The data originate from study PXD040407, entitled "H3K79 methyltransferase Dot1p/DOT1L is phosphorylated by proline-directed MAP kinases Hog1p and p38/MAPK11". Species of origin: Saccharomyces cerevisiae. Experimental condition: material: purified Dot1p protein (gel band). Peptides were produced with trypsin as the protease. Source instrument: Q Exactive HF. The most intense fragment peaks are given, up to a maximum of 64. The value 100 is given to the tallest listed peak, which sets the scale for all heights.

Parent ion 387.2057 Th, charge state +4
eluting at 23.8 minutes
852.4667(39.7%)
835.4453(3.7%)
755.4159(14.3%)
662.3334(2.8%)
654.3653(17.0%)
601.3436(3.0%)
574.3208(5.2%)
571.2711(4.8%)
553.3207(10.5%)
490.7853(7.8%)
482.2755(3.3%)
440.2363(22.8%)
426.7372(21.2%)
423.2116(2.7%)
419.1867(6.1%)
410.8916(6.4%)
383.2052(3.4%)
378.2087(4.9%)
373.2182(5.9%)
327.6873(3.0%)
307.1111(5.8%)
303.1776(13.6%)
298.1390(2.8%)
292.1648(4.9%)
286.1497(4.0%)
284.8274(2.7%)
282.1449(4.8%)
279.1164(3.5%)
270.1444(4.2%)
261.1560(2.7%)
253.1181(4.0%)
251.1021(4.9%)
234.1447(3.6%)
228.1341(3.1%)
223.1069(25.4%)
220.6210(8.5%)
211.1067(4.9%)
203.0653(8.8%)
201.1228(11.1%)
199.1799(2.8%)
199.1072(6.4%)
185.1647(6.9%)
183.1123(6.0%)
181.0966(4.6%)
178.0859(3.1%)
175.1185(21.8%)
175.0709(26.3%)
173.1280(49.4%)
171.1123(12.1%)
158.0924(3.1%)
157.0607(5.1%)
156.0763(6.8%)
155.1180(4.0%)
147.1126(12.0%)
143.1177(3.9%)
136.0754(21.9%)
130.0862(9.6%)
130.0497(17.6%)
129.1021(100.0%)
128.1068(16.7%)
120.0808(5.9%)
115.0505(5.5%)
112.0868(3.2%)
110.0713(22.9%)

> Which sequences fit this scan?
  DSLSYKPTTLHQR (0.99)

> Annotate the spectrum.
SL-CO internal: 173.1280
y7: 852.4667
a2: 175.0709
SY-CO internal: 223.1069
imm H: 110.0713
y3: 440.2363
imm Y: 136.0754
y1: 175.1185
y7++: 426.7372
y5: 654.3653
y6: 755.4159
y2: 303.1776
PT-CO internal: 171.1123
SL internal: 201.1228
y4: 553.3207
b2: 203.0653
y3++: 220.6210
y8++: 490.7853
y10+++: 410.8916
PT internal: 199.1072
SL-H2O internal: 183.1123
YK internal: 292.1648
SY internal: 251.1021
y6++: 378.2087
PT-H2O internal: 181.0966
y2-NH3: 286.1497
y7-NH3: 835.4453
y8-NH3++: 482.2755
imm R-NH3: 112.0868
y1-NH3: 158.0924
y5++: 327.6873
b3-H2O: 298.1390
y7+++: 284.8274
y3-NH3: 423.2116

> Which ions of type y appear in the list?
y1, y2, y3, y4, y5, y6, y7, y8 and y10.